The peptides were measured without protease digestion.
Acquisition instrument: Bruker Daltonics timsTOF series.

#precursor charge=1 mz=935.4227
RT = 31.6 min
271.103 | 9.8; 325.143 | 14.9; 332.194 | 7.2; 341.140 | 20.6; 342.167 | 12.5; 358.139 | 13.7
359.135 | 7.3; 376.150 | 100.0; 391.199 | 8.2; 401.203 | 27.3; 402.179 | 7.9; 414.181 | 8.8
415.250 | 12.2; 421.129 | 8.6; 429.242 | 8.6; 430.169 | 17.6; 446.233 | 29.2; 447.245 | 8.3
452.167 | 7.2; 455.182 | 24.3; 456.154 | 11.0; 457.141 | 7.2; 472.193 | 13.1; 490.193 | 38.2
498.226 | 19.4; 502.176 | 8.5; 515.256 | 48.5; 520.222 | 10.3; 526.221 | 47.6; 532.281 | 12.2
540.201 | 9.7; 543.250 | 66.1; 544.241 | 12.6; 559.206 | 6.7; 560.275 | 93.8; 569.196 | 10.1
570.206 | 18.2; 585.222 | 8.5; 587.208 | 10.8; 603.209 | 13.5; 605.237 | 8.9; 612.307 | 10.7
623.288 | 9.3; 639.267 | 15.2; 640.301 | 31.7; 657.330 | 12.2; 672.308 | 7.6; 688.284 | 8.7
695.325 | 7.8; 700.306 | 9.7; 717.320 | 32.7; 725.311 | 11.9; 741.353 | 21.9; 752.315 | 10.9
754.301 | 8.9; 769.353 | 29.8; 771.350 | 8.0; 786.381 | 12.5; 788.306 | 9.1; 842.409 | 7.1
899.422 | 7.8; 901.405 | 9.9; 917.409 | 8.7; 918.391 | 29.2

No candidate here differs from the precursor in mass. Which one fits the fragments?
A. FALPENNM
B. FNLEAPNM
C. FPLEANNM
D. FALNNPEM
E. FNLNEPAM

Chosen: D (FALNNPEM). b and y ions that find a matching peak: 4 for A, 1 for B, 1 for C, 8 for D and 1 for E.

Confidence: 0.99
Peak identities: 332.194 [b3]; 341.140 [NPE internal]; 358.139 [y3-18]; 376.150 [y3]; 446.233 [b4]; 455.182 [NNPE internal]; 490.193 [y4]; 532.281 [a5]; 543.250 [b5-17]; 560.275 [b5]; 587.208 [y5-17]; 640.301 [b6-17]; 657.330 [b6]; 717.320 [y6]; 769.353 [b7-17]; 786.381 [b7]; 917.409 [precursor-18]; 918.391 [precursor-17]